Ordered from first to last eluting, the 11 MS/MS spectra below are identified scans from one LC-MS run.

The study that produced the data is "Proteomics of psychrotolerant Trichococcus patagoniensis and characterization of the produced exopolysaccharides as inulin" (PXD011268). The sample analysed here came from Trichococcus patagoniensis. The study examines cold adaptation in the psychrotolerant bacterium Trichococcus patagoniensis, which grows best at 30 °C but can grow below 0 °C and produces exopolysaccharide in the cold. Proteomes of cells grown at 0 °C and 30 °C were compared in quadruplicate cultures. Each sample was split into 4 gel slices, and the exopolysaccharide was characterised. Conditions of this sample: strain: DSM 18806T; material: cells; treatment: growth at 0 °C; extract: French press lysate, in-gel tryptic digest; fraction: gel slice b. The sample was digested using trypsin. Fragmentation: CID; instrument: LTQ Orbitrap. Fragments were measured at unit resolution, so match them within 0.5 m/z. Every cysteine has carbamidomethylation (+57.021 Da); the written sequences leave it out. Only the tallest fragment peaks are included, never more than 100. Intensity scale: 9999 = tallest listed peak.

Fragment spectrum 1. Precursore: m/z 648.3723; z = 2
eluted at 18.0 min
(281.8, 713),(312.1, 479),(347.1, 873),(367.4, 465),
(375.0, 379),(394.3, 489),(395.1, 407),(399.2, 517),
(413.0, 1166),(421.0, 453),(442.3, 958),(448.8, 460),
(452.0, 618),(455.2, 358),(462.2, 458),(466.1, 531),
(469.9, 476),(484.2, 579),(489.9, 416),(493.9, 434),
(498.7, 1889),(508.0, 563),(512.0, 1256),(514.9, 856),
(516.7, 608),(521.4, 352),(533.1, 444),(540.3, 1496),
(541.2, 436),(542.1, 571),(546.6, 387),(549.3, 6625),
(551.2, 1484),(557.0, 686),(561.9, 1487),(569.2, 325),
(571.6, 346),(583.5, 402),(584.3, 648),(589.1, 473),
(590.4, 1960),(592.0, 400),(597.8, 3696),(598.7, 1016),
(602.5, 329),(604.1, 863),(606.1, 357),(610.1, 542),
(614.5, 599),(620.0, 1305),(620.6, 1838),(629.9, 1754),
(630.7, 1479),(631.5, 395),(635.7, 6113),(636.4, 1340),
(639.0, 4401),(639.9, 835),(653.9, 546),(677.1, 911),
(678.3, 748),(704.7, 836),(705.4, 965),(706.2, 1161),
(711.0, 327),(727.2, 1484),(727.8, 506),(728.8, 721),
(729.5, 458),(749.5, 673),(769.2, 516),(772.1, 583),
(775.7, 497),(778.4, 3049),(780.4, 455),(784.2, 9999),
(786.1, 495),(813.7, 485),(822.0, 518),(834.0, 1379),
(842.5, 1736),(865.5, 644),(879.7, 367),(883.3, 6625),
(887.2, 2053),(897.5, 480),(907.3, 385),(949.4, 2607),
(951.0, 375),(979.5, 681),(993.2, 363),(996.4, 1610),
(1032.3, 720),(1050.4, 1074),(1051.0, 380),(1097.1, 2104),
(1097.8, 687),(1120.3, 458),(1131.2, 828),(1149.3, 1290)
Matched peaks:
347.1 → y3+
462.2 → y4+
533.1 → y5+
727.2 → y7+
784.2 → y8+
883.3 → y9+
442.3 → y9++
996.4 → y10+
498.7 → y10++
549.3 → y11++
413.0 → b4+
512.0 → b5+
569.2 → b6+
706.2 → b7+
949.4 → b10+
1050.4 → b11+
1149.3 → b12+
551.2 → b6-H2O+
1032.3 → b11-H2O+
484.2 → a5+
639.0 → parent-H2O++
Match: VVTIVGHGADTVK - 99%
Mods: none | Matched intensity: 41% | Bonds covered: 11 of 12

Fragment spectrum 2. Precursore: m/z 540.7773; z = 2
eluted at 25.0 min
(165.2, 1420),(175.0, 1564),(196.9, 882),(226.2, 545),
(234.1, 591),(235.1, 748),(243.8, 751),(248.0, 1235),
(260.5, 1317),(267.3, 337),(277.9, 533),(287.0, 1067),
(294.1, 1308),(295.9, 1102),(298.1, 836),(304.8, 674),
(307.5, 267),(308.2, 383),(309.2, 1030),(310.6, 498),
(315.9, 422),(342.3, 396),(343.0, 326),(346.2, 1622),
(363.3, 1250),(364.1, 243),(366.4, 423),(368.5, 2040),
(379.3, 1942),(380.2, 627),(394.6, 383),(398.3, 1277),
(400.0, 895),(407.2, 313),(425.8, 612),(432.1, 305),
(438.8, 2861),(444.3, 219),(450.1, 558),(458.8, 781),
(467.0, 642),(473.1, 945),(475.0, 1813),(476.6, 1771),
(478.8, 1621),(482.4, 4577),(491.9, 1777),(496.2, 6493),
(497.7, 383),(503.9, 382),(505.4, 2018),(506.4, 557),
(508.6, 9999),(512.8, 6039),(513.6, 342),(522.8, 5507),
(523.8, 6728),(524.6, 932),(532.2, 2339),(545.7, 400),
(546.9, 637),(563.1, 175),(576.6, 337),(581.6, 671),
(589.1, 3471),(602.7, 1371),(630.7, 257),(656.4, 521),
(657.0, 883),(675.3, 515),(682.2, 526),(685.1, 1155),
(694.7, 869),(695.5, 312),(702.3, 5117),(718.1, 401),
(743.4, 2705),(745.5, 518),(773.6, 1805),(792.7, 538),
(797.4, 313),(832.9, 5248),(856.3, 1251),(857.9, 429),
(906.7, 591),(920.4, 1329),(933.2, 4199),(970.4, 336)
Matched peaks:
248.0 → y2+
363.3 → y3+
589.1 → y5+
702.3 → y6+
933.2 → y8+
491.9 → b4+
718.1 → b6+
Match: M[+15.9949]CAILLDTK - 99%
Mods: oxidation on M1 | Matched intensity: 14% | Bonds covered: 5 of 8

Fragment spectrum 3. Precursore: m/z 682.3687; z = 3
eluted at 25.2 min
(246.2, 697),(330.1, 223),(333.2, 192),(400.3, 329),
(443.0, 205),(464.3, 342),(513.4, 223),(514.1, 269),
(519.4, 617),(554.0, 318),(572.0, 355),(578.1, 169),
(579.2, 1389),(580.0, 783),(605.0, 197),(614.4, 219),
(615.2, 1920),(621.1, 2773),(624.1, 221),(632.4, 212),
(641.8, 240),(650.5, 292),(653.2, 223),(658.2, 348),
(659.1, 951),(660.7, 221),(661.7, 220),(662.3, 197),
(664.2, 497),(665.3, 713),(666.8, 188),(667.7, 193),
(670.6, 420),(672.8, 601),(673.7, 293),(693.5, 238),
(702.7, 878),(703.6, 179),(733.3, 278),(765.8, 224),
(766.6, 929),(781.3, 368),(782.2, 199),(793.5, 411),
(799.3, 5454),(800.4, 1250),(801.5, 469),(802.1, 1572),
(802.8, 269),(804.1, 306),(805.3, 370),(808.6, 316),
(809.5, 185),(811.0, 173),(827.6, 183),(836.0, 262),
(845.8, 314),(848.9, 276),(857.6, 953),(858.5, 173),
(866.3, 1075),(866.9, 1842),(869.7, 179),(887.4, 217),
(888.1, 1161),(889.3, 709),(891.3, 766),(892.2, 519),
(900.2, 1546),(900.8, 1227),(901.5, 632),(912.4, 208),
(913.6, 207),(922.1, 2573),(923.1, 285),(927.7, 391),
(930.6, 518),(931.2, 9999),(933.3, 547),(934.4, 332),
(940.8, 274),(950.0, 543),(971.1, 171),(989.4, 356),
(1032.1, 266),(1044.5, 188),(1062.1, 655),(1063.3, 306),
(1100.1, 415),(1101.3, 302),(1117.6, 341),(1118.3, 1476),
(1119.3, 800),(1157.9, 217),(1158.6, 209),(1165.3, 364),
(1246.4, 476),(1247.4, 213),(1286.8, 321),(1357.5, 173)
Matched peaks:
799.3 → y7+
579.2 → y10++
702.7 → y12++
766.6 → y13++
802.1 → y14++
866.9 → y15++
931.2 → y16++
621.1 → y16+++
443.0 → b4+
514.1 → b5+
888.1 → b8+
1118.3 → b10+
1246.4 → b11+
900.2 → b16++
950.0 → b17++
857.6 → y15-H2O++ or y15-NH3++
922.1 → y16-H2O++ or y16-NH3++
800.4 → y7+ 13C
889.3 → b8+ 13C
1119.3 → b10+ 13C
1247.4 → b11+ 13C
Match: AIEEAKMDTEKPTLIEVK - 99%
Mods: none | Matched intensity: 56% | Bonds covered: 10 of 17

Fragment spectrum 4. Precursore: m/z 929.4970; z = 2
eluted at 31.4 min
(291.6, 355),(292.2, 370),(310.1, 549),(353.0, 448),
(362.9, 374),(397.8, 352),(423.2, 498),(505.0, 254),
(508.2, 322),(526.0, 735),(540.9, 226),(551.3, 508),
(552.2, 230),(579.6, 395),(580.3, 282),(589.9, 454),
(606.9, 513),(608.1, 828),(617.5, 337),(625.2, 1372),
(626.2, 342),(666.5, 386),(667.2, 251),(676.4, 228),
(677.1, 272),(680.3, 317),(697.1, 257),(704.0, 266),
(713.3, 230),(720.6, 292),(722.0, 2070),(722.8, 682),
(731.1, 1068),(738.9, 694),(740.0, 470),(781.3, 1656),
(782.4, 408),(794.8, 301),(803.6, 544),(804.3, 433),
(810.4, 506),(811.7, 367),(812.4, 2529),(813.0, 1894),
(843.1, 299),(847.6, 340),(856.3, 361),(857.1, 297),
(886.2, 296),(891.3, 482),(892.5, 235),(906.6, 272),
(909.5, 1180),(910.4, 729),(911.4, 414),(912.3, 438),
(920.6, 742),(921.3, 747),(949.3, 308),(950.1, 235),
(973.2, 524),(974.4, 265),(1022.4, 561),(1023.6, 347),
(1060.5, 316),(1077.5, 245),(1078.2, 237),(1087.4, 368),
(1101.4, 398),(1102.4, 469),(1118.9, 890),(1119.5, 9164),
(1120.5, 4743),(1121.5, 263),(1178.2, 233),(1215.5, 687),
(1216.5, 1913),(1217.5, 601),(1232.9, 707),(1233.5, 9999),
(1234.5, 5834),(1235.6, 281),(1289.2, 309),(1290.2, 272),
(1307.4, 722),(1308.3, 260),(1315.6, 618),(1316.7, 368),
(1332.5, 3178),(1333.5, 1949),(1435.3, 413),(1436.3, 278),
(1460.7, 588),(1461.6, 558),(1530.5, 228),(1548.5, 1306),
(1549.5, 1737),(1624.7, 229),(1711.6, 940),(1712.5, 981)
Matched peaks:
310.1 → y2+
423.2 → y3+
551.3 → y4+
680.3 → y5+
781.3 → y6+
909.5 → y7+
1022.4 → y8+
1119.5 → y9+
1233.5 → y10+
1332.5 → y11+
1460.7 → y12+
731.1 → y12++
812.4 → y13++
526.0 → b4+
625.2 → b5+
949.3 → b8+
1077.5 → b9+
1307.4 → b11+
1548.5 → b13+
1711.6 → b14+
891.3 → y7-H2O+
1101.4 → y9-H2O+
1102.4 → y9-NH3+
1215.5 → y10-H2O+
1216.5 → y10-NH3+
1315.6 → y11-NH3+
508.2 → b4-H2O+
608.1 → b5-NH3+
722.0 → b6-NH3+ or y12-H2O++
552.2 → y4+ 13C
626.2 → b5+ 13C
782.4 → y6+ 13C
910.4 → y7+ 13C
950.1 → b8+ 13C
1023.6 → y8+ 13C
1120.5 → y9+ 13C
1217.5 → y10-NH3+ 13C
1234.5 → y10+ 13C
1308.3 → b11+ 13C
1316.7 → y11-NH3+ 13C
1333.5 → y11+ 13C
1461.6 → y12+ 13C
1712.5 → b14+ 13C
Match: SFYQVNPIQTEKLYK - 99%
Mods: none | Matched intensity: 72% | Bonds covered: 13 of 14

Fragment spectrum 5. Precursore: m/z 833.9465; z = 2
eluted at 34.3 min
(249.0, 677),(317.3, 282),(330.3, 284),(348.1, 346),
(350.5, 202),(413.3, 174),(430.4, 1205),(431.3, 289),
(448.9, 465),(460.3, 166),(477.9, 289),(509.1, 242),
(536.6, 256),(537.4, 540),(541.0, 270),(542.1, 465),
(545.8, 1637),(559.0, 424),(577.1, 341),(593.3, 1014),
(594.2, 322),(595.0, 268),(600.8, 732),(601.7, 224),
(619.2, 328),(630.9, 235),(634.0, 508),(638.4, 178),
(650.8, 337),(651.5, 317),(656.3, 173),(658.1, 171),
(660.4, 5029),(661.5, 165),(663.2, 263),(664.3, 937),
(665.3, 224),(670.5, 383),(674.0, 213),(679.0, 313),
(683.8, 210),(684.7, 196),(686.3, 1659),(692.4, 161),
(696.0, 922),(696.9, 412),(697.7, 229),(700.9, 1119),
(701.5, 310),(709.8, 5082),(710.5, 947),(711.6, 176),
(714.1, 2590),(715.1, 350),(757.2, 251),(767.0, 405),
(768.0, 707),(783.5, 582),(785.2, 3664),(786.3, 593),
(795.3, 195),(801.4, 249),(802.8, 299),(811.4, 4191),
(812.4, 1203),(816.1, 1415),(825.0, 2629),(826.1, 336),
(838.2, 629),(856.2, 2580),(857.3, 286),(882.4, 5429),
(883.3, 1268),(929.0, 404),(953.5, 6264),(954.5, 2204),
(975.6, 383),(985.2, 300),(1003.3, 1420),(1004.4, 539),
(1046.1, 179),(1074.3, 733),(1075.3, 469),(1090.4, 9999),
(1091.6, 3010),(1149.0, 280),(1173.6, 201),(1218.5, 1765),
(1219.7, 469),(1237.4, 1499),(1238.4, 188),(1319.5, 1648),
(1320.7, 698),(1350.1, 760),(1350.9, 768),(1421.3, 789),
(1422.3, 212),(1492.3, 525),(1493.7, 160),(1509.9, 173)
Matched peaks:
430.4 → y4+
593.3 → y5+
664.3 → y6+
811.4 → y7+
882.4 → y8+
953.5 → y9+
1090.4 → y10+
545.8 → y10++
1218.5 → y11+
1319.5 → y12+
660.4 → y12++
709.8 → y13++
249.0 → b2+
348.1 → b3+
577.1 → b5+
714.1 → b6+
785.2 → b7+
856.2 → b8+
1003.3 → b9+
1074.3 → b10+
1237.4 → b11+
700.9 → y13-H2O++
696.0 → b6-H2O+
838.2 → b8-H2O+
985.2 → b9-H2O+
686.3 → a6+
825.0 → parent-H2O++
594.2 → y5+ 13C
665.3 → y6+ 13C
696.9 → b6-H2O+ 13C
715.1 → b6+ 13C
786.3 → b7+ 13C
812.4 → y7+ 13C
857.3 → b8+ 13C
883.3 → y8+ 13C
954.5 → y9+ 13C
1004.4 → b9+ 13C
1075.3 → b10+ 13C
1091.6 → y10+ 13C
1219.7 → y11+ 13C
1238.4 → b11+ 13C
Match: TFVTQHAAFAYLAAR - 99%
Mods: none | Matched intensity: 78% | Bonds covered: 10 of 14

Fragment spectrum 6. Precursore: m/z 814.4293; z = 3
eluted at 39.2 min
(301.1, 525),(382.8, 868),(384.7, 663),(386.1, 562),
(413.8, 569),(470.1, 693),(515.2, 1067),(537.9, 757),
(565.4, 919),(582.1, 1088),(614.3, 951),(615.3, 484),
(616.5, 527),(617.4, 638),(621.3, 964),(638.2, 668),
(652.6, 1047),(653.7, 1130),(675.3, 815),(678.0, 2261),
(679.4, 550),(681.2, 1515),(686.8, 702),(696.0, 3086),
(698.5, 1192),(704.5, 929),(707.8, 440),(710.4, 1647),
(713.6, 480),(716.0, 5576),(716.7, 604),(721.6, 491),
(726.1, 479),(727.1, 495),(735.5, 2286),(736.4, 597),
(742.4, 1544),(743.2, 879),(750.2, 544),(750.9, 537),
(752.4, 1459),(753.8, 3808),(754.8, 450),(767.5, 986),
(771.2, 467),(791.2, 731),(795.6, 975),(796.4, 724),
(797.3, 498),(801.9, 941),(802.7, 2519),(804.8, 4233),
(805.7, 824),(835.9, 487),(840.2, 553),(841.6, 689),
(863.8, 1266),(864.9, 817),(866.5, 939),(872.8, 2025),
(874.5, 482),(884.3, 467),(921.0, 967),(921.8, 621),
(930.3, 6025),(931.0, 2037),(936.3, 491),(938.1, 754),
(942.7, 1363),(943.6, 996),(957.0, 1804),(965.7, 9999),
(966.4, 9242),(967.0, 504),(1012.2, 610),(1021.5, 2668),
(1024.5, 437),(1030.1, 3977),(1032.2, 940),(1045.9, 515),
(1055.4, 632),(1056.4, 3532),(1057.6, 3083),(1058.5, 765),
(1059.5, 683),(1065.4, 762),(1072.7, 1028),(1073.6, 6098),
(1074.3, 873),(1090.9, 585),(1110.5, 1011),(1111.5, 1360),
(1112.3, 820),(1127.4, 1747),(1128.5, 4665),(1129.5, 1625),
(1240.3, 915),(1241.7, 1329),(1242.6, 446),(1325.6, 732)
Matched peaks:
617.4 → y5+
696.0 → y12++
752.4 → y13++
872.8 → y15++
930.3 → y16++
965.7 → y17++
1030.1 → y18++
1073.6 → y19++
582.1 → b6+
753.8 → y20+++ or b14-H2O++
863.8 → b16++ or y15-H2O++
Match: [-17.0265]-QAISQADQLIDETKNSVEKVNK - 99%
Mods: cyclisation to pyroglutamate on the N-terminus | Matched intensity: 27% | Bonds covered: 8 of 21

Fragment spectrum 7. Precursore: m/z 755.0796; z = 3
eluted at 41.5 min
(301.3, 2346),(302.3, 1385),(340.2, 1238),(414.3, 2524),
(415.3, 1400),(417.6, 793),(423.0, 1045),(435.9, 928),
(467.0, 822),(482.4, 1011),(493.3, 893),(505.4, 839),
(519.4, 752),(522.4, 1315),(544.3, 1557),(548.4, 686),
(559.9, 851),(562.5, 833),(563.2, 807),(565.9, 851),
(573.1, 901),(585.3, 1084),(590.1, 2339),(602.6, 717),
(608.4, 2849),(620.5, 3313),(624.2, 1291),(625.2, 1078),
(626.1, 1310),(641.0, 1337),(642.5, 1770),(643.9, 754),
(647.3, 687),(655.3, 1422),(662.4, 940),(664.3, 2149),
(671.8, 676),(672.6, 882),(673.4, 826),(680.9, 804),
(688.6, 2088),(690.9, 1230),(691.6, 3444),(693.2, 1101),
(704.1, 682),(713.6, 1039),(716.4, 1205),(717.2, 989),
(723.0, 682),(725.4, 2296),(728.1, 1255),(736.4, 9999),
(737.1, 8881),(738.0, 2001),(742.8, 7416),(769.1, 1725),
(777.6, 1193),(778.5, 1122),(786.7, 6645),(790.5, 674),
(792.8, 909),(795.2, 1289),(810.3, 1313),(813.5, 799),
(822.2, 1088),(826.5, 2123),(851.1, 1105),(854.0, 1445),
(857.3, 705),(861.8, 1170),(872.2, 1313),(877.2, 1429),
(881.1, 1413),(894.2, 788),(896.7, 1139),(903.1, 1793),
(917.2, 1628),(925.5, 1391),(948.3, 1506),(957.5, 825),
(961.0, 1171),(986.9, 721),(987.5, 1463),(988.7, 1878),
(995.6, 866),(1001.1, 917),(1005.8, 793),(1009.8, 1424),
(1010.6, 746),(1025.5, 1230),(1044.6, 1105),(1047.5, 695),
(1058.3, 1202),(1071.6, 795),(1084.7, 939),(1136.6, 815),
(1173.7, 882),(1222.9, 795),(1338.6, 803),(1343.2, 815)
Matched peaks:
563.2 → y5+
620.5 → y6+
691.6 → y7+
790.5 → y8+
1005.8 → y10+
559.9 → y11++
1044.6 → b9+
737.1 → b13++
786.7 → b14++
851.1 → b16++
673.4 → y7-H2O+
340.2 → b3-NH3+
813.5 → b15-H2O++
Match: VKEWGYPALTITNVAGSTLSR - 90%
Mods: none | Matched intensity: 20% | Bonds covered: 7 of 20

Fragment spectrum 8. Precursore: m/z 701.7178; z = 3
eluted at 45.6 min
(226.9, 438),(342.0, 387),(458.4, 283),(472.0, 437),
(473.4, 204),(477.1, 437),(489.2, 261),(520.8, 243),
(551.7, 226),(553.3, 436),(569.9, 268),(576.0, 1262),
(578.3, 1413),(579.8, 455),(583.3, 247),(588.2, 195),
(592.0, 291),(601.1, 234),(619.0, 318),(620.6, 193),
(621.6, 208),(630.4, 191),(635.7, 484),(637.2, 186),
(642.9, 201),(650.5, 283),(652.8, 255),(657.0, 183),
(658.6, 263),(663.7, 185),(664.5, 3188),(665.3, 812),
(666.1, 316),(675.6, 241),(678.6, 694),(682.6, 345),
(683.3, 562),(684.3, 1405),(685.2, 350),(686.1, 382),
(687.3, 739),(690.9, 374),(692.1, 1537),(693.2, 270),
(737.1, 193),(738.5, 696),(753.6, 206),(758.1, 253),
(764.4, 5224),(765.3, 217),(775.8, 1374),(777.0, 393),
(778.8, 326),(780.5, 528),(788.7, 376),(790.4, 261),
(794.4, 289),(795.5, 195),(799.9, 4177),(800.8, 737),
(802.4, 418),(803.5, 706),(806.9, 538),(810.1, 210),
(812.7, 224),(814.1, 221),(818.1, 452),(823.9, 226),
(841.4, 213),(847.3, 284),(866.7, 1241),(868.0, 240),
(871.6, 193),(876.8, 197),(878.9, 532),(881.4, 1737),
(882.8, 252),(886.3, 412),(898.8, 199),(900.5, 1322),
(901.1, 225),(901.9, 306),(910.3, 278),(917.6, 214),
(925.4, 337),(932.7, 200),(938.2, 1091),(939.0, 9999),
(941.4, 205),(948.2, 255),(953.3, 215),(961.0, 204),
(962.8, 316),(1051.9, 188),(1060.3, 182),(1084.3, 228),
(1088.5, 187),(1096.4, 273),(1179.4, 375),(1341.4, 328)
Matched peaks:
578.3 → y11++
664.5 → y13++
764.4 → y15++
799.9 → y16++
881.4 → y17++
939.0 → y18++
576.0 → b5+
684.3 → y6-NH3+
687.3 → b6-H2O+
685.2 → y6-NH3+ 13C
Match: LLDYAEAGDNVGALLRGVTR - 99%
Mods: none | Matched intensity: 47% | Bonds covered: 6 of 19

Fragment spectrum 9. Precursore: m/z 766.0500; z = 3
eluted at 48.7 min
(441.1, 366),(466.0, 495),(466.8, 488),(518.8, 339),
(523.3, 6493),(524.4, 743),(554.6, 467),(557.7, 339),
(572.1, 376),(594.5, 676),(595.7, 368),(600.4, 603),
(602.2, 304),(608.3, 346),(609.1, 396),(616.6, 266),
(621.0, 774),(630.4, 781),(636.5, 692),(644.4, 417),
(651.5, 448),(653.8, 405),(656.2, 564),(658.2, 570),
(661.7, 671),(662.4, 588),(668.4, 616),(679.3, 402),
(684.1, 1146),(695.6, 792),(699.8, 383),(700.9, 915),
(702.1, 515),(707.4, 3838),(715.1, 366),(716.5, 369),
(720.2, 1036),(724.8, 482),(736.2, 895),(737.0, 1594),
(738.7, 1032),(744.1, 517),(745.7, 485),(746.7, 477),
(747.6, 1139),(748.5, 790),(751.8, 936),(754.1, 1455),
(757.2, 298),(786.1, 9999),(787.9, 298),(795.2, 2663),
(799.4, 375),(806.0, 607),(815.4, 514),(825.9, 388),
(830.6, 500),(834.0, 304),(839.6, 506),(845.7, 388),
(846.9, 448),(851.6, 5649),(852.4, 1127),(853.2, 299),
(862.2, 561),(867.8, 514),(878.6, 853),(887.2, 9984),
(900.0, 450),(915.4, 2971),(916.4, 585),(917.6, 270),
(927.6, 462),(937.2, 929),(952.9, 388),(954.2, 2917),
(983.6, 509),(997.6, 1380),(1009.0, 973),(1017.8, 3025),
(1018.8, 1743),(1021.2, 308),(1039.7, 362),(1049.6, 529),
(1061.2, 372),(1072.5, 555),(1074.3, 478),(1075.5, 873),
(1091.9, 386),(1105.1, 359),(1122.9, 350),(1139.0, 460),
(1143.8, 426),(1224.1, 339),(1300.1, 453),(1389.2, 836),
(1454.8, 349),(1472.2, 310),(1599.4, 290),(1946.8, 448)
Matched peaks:
523.3 → y4+
594.5 → y5+
707.4 → y6+
795.2 → b15++
851.6 → b16++
887.2 → b17++
997.6 → b19++
799.4 → b8-NH3+
737.0 → b14-H2O++
878.6 → b17-H2O++
524.4 → y4+ 13C
Match: TAVTQSDLEESVETVIAGYQR - 90%
Mods: none | Matched intensity: 34% | Bonds covered: 4 of 20

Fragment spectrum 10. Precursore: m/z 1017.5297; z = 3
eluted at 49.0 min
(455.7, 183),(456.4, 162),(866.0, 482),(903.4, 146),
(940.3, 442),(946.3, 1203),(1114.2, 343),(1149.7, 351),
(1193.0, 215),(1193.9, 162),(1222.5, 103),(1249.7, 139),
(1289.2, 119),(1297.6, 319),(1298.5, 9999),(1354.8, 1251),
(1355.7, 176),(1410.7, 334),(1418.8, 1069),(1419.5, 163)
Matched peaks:
1114.2 → y20++
1149.7 → y21++
1193.0 → y22++
1298.5 → y24++
866.0 → y24+++
1354.8 → y25++
1418.8 → y26++
946.3 → y26+++
940.3 → y26-H2O+++
Match: TIQIPLSAEDLDGLGYLEGKDVDFVNTK - 90%
Mods: none | Matched intensity: 88% | Bonds covered: 6 of 27

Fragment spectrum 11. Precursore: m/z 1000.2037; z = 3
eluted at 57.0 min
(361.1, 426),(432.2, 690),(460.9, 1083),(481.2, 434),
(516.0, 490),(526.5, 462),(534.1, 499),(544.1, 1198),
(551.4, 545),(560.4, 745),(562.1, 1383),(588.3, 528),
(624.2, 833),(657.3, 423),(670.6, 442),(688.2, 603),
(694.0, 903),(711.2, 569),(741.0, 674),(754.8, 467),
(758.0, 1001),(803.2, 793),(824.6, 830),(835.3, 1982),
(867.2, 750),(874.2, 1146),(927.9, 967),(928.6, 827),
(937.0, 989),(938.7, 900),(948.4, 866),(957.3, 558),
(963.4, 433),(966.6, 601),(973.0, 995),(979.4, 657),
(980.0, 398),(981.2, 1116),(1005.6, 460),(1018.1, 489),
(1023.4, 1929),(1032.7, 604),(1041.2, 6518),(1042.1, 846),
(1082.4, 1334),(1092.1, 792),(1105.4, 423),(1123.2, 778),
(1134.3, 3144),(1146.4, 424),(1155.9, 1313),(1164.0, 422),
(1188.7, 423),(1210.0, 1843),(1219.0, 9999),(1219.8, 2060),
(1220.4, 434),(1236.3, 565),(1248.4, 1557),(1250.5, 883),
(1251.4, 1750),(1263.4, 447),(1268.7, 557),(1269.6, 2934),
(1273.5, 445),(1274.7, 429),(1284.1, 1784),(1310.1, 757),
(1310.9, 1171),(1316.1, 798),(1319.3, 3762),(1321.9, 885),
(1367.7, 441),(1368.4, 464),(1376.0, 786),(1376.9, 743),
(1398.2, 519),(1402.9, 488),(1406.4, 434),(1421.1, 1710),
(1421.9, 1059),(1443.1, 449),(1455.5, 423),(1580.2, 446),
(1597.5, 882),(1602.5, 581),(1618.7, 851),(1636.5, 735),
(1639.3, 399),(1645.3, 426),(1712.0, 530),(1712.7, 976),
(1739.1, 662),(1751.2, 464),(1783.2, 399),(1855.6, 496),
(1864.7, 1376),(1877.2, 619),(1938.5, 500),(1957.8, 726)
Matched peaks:
688.2 → y7+
835.3 → y8+
948.4 → y9+
1134.3 → y11+
624.2 → y12++
874.2 → y18++
1957.8 → y20+
979.4 → y20++
1219.0 → y25++
1269.6 → y26++
460.9 → b4+
562.1 → b5+
758.0 → b7+
1041.2 → b10+
1251.4 → b12+
754.8 → b15++
1636.5 → b17+
1864.7 → b19+
1082.4 → b22++
1155.9 → b23++
1248.4 → b25++
1284.1 → b26++
1319.3 → b27++
1210.0 → y25-H2O++
544.1 → b5-H2O+
1023.4 → b10-H2O+
1618.7 → b17-H2O+
867.2 → b18-H2O++
981.2 → b20-H2O++
1310.9 → b27-H2O++ or b27-NH3++
1042.1 → b10+ 13C
Match: FTVLTPVGLLPIAVSGADIDALM[+15.9949]QGAADAR - 99%
Mods: oxidation on M23 | Matched intensity: 56% | Bonds covered: 15 of 29